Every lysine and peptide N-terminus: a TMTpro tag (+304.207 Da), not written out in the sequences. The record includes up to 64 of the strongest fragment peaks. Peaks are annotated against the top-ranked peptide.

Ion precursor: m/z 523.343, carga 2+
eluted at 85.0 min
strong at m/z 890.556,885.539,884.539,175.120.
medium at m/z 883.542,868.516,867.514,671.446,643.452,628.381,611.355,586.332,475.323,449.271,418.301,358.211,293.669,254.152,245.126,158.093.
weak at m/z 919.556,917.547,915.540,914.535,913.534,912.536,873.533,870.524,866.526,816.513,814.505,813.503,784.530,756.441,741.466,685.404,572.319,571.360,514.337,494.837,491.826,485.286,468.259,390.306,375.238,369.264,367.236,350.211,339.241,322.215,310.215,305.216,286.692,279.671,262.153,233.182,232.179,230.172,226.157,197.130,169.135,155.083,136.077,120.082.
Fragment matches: y1 at 175.120, b2 at 475.323, b4 at 671.446, y6 at 628.381, b1 at 418.301, a4 at 643.452, y6-NH3 at 611.355, y2-NH3 at 245.126, y1-NH3 at 158.093, y3-NH3 at 358.211, int GPV at 254.152, cleaved tag at 305.216, y2 at 262.153, int GPVL at 367.236, a1 at 390.306, y5 at 571.360, prec-H2O++ at 514.337, b5 at 784.530, y3 at 375.238, int PVL at 310.215
Match: LGPVLSR (fairly high)
Mods: only the fixed ones; Chemical formula: C41[13C]7H85N11[15N]2O12; Theoretical neutral mass: 1044.6616 Da; Share of listed intensity explained: 34%; Backbone bonds with an ion: 5 of 6; Protein match: SAM and SH3 domain-containing protein 1 (Sash1, P59808); Species: Mus musculus; Precursor neutral mass: 1044.671 Da; Order taken from the database: P3-V4

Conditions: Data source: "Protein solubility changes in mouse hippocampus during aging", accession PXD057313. Sample species: Mus musculus. The sample: run type: fraction series; material: hippocampus; fraction: 9. The enzyme used for digestion was trypsin. Which instrument and fragmentation? Orbitrap Exploris 480 and HCD.